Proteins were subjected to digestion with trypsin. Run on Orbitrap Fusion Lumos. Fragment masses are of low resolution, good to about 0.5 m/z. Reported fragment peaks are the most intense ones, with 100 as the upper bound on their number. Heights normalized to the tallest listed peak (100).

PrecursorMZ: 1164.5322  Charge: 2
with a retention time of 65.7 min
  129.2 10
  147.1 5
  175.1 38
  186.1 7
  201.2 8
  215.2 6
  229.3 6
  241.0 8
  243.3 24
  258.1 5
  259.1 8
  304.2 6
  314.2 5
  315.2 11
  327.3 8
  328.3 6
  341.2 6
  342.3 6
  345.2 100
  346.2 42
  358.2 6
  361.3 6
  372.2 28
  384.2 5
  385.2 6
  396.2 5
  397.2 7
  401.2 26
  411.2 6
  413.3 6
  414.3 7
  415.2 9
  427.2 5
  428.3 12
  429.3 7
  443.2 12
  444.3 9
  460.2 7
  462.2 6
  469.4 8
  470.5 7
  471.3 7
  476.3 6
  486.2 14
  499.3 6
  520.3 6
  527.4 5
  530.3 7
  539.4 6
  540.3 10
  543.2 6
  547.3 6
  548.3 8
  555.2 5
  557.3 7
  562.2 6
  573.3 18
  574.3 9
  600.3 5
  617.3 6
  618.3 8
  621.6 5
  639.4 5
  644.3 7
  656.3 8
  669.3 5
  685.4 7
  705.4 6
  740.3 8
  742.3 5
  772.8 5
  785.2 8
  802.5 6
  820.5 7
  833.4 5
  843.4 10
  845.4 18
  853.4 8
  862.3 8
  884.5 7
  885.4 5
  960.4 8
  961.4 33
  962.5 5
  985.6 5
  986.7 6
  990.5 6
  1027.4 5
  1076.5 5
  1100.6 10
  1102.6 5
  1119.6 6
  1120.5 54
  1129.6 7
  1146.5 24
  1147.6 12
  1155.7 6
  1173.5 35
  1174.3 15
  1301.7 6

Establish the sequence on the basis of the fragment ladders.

Converting the precursor at m/z 1164.5322 (2+) to neutral mass gives 2327.050 Da.

The y series is read from the C-terminus and starts from water plus a proton (19.018):
y1 175.1: +156.1 = R
y2 304.2: +129.1 = E
y3 401.2: +97.0 = P
y4 530.3: +129.1 = E
y5 644.3: +114.0 = N
y(n) 862.3: +218.0 = a gap that may be A + F, or A + M(+15.99), or M + S (this step gives no order)
y(n) 961.4: +99.1 = V
y(n) 1076.5: +115.1 = D
y(n) 1173.5: +97.0 = P
y(n) 1301.7: +128.2 = K/Q
The last y ion falls 1026.4 short of MH+, which corresponds to an unassigned stretch

b ladder, starting at 1.007 for a proton, read from the N-terminus:
b2 243.3: +242.3 = a gap that may be E + L/I, or K/Q + N (this step gives no order)
b3 372.2: +128.9 = E
b4 471.3: +99.1 = V
b6 656.3: +185.0 = a gap that may be A + N, or G + K/Q (this step gives no order)
b7 785.2: +128.9 = E

Joining the ladders at b 785.2 and y 1301.7: 242.2 = a gap that may be E + L/I, or K/Q + N (this step gives no order)

These singly charged ions give only part of the sequence: {242.3}EV{185.0}E{242.2}(K/Q)PDV{218.0}NEPER.

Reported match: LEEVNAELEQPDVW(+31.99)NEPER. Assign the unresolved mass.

LE weighs 242.127, for the gap of 242.3.
NA weighs 185.080, for the gap of 185.0.
LE weighs 242.127, for the gap of 242.2.
W(+31.99) weighs 218.069, for the gap of 218.0.
The peptide's calculated mass is 2327.055 Da.

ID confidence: fairly high, 90%
Ions assigned: 175.1 [y1]; 215.2 [a2]; 243.3 [b2]; 304.2 [y2]; 372.2 [b3]; 384.2 [y3-NH3]; 401.2 [y3]; 443.2 [a4]; 471.3 [b4]; 530.3 [y4]; 557.3 [a5]; 639.4 [b6-NH3]; 644.3 [y5]; 656.3 [b6]; 785.2 [b7]; 845.4 [y6-NH3]; 862.3 [y6]; 961.4 [y7]; 962.5 [y7 iso1]; 1076.5 [y8]; 1173.5 [y9]; 1174.3 [y9 iso1]; 1301.7 [y10]